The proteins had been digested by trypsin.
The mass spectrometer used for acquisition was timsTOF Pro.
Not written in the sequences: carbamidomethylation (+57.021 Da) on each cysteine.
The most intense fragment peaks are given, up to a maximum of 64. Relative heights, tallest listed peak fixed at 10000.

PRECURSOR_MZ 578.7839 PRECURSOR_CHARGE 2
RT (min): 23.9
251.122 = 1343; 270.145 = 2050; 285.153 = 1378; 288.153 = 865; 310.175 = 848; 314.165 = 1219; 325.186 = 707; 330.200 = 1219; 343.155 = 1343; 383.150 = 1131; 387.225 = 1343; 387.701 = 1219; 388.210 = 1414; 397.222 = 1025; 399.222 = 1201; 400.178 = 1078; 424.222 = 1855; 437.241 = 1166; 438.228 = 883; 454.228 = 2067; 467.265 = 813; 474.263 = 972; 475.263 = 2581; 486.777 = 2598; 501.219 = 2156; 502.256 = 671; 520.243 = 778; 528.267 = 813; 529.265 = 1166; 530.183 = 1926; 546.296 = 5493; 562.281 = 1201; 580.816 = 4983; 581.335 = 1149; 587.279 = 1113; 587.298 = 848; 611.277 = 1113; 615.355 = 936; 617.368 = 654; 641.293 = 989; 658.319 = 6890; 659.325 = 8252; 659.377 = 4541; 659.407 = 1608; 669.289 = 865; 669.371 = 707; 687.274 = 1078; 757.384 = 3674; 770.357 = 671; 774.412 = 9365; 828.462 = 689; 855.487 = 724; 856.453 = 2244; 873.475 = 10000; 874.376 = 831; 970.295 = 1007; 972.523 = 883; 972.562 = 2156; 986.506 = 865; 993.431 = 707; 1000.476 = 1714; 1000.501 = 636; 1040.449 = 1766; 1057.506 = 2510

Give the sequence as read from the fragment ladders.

The precursor sits at m/z 578.7839 with charge 2+, so the neutral mass is 1155.553 Da.

y ladder from the C-terminus, baseline water + proton = 19.018:
y2 310.175: +291.157 = a mass that would fit K + Y
y3 424.222: +114.047 = N
y4 587.279: +163.057 = Y
y5 658.319: +71.040 = A
y6 757.384: +99.065 = V
y8 1000.476: +243.092 = a mass that would fit D + Q, or E + N, or G + W
y9 1057.506: +57.030 = G
How far from the last y ion to MH+? 99.05 = V

So far the sequence reads VG<gap 243.092>VAYN<gap 291.157>, with masses in place of the unread parts.

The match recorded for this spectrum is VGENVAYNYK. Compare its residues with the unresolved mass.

243.092 = EN (calculated 243.086)
291.157 = YK (calculated 291.158)
The whole peptide comes to 1155.556 Da, against 1155.553 measured.

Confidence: confident
Explained peaks: {"310.175": "y2", "424.222": "y3", "587.279": "y4", "658.319": "y5", "757.384": "y6", "1000.476": "y8", "1057.506": "y9", "400.178": "b4", "641.293": "y5-NH3", "1040.449": "y9-NH3", "520.243": "y9-H2O 2+", "383.150": "b4-NH3", "993.431": "b9-NH3", "285.153": "int. NVA"}